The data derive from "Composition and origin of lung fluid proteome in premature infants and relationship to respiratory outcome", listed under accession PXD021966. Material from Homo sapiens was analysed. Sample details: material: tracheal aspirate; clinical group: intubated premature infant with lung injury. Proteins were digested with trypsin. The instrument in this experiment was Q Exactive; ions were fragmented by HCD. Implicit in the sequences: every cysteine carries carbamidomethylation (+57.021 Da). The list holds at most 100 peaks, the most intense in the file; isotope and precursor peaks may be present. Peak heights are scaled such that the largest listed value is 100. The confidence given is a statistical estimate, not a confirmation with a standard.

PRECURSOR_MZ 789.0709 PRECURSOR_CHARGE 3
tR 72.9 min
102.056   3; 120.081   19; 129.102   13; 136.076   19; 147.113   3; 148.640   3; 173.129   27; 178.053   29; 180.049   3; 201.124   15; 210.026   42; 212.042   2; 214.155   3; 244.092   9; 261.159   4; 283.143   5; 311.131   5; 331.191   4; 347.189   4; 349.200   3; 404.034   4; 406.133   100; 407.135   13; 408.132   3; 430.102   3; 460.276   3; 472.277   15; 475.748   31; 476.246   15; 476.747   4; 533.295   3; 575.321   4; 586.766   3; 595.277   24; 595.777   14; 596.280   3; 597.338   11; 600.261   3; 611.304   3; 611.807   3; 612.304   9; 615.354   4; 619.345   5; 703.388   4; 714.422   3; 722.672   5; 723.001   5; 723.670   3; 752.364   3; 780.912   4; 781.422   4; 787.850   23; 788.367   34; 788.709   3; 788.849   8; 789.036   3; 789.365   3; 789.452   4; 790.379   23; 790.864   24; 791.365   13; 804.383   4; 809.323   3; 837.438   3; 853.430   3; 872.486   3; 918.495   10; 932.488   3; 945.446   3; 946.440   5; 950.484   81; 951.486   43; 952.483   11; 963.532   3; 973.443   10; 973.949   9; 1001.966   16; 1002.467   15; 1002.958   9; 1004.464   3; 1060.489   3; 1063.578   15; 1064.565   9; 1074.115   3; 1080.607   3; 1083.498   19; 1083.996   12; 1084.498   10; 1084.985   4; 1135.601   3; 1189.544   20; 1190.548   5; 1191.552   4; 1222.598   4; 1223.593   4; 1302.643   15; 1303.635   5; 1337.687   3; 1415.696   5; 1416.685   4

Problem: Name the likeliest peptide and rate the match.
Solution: KFDALQNENELLPTYEIAEK (0.99)

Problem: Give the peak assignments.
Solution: y1+ (147.11); y3+ (347.19); y4+ (460.28); y7+ (853.43); y8+ (950.48); y8++ (475.75); y9+ (1063.58); b5+ (575.32); b6+ (703.39); b9+ (1060.49); b10+ (1189.54); b10++ (595.28); b11+ (1302.64); b12+ (1415.70); y1-H2O+ (129.10); y8-H2O+ (932.49); b10-NH3++ (586.77); imm. E (102.06); imm. F (120.08); imm. Y (136.08); y8++ iso1 (476.25); y8++ iso2 (476.75); b10++ iso1 (595.78); b10++ iso2 (596.28); y8+ iso1 (951.49); y8+ iso2 (952.48); b10+ iso1 (1190.55); b10+ iso2 (1191.55); b11+ iso1 (1303.64)

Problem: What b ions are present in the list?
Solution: b5, b6, b9, b10, b11 and b12.

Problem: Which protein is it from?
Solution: Radial spoke head protein 4 homolog A (RSPH4A, Q5TD94), residues 267 to 286.

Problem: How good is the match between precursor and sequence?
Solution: Computed m/z 789.0689, giving +2.5 ppm error.